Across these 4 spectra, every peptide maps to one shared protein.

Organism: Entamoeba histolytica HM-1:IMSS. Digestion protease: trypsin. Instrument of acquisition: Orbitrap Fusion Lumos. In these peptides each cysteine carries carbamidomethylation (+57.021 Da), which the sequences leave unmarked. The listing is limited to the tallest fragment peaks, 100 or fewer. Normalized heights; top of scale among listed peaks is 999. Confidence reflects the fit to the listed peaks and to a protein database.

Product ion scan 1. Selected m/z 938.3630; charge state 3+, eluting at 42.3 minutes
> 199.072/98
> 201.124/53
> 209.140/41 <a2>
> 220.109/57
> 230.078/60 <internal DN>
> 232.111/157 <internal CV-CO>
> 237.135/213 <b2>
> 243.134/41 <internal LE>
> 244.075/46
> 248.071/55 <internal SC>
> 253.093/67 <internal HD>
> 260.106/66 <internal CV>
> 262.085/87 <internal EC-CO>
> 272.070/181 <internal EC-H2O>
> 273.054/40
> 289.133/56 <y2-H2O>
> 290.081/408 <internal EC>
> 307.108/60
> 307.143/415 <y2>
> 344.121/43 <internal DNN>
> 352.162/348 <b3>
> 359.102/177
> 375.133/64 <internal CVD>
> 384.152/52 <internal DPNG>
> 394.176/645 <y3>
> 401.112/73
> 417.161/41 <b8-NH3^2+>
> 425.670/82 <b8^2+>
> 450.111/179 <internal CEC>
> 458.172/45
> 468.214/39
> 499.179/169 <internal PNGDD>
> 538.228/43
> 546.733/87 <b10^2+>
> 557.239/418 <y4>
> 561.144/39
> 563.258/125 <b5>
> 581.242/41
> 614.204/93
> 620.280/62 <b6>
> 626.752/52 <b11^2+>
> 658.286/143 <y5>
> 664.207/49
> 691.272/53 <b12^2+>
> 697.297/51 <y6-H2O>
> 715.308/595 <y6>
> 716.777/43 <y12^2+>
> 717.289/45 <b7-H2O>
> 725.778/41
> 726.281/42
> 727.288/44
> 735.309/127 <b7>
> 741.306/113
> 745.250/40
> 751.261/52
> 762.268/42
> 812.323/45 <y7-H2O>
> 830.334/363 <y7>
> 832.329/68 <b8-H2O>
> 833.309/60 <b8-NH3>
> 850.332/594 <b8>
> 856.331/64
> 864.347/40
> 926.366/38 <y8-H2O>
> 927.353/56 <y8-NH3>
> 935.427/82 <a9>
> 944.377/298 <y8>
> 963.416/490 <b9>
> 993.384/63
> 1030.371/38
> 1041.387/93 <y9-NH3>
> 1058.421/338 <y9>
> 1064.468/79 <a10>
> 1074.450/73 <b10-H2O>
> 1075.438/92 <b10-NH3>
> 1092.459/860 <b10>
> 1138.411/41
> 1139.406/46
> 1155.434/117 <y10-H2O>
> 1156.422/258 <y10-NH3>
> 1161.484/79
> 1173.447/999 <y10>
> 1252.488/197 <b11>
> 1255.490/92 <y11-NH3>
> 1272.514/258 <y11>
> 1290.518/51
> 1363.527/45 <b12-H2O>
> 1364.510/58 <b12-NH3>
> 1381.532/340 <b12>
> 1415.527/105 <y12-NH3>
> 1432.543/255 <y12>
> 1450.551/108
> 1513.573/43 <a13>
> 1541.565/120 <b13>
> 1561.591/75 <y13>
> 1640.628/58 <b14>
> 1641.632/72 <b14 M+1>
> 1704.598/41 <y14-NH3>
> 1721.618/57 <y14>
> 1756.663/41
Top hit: VHDPNGDDLECECVDNNDGTYSCK
P(correct): 99%

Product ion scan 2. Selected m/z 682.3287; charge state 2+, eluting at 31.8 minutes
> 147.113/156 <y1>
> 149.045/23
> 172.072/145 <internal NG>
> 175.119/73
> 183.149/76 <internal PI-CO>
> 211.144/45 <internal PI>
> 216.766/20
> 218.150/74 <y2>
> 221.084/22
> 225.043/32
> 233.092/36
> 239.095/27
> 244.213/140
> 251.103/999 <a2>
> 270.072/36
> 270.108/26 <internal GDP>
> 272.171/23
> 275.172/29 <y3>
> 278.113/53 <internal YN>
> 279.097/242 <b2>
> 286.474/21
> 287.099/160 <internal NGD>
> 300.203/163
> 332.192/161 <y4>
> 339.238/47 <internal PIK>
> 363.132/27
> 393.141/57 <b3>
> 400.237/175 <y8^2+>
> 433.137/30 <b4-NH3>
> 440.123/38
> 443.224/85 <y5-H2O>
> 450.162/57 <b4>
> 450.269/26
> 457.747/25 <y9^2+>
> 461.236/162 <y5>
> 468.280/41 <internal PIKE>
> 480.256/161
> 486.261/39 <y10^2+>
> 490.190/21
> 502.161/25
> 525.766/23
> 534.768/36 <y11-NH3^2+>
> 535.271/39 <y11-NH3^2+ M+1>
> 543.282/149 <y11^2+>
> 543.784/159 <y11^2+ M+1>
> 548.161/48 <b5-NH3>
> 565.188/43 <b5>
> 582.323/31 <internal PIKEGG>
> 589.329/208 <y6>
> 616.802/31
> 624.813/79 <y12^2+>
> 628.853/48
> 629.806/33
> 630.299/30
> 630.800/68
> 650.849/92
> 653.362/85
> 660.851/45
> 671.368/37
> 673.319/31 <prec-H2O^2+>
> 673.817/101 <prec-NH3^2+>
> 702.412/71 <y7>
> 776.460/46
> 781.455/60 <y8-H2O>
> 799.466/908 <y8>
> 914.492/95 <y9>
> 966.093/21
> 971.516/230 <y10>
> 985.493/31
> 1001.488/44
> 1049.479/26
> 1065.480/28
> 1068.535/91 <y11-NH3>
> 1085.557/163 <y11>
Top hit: DYNGDPIKEGGAK
P(correct): 99%

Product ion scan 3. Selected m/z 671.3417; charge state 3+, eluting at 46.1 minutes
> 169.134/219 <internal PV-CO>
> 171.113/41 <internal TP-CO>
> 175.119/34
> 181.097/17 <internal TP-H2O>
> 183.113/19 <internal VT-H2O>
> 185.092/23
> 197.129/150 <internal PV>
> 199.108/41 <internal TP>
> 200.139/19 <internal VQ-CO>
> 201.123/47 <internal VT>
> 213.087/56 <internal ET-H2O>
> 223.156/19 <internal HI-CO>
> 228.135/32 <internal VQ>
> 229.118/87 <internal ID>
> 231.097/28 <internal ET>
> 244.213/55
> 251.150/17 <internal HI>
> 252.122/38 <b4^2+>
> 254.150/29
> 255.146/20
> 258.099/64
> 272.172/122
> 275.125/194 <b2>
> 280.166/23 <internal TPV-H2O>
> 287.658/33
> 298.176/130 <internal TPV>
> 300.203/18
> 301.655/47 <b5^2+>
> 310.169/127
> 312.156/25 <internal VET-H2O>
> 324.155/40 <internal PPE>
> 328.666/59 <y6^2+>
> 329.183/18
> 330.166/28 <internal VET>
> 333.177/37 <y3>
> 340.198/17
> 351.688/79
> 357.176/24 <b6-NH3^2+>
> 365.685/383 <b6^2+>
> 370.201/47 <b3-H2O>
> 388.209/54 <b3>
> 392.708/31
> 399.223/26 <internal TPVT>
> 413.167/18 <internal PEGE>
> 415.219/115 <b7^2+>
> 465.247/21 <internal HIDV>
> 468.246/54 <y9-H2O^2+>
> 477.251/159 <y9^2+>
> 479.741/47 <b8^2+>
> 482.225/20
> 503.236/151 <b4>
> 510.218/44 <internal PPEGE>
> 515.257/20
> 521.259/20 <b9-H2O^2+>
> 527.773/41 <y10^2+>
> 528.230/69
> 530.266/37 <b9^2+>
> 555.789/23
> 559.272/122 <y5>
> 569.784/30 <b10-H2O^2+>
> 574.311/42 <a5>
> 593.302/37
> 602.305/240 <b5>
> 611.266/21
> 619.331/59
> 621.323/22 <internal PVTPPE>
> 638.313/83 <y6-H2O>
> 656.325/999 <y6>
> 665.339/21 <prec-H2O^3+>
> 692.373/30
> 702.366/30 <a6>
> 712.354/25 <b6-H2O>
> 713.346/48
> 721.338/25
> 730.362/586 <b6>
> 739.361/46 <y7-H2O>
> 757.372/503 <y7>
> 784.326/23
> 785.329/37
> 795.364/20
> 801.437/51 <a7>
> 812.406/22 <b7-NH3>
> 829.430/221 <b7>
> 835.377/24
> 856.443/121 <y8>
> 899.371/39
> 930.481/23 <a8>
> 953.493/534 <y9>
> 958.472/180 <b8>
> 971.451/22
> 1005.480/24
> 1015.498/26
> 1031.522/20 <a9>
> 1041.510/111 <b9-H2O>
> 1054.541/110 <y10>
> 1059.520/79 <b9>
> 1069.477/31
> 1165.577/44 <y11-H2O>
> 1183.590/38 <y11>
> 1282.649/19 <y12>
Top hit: HHIDVQVETPVTPPEGEK
P(correct): 99%

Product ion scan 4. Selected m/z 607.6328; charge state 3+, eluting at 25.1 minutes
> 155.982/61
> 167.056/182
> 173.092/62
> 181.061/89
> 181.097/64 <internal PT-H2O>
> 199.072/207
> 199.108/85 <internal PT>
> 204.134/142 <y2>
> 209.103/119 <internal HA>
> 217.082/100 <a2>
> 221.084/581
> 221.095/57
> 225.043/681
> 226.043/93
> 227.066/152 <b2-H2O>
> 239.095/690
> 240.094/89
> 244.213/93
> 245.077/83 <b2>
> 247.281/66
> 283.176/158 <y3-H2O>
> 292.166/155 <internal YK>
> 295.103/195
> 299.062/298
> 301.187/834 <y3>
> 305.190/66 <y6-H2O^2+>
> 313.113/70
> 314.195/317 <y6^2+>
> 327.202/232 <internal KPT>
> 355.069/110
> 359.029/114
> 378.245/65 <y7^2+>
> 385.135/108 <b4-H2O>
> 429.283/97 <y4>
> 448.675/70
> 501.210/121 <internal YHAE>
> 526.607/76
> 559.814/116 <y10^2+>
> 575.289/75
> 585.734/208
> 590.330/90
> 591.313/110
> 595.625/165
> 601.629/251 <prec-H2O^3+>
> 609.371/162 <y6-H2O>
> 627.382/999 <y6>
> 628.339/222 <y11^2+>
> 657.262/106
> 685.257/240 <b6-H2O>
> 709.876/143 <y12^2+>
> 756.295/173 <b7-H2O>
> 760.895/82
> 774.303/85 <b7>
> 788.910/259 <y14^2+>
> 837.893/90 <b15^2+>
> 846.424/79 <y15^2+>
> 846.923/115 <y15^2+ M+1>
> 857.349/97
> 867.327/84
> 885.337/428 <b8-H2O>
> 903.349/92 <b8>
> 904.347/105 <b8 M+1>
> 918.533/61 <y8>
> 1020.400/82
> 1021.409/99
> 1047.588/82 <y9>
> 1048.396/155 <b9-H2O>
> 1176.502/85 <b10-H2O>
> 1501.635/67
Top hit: EDGTYHAEYKPTKPGK
P(correct): 99%

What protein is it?
Actin binding protein, putative (EHI_104390, C4LZ50).

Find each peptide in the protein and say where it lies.
HHIDVQVETPVTPPEGEK (241-258), EDGTYHAEYKPTKPGK (348-363), DYNGDPIKEGGAK (427-439), VHDPNGDDLECECVDNNDGTYSCK (444-467).

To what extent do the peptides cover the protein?
That is 71 of 590 residues, so 12%.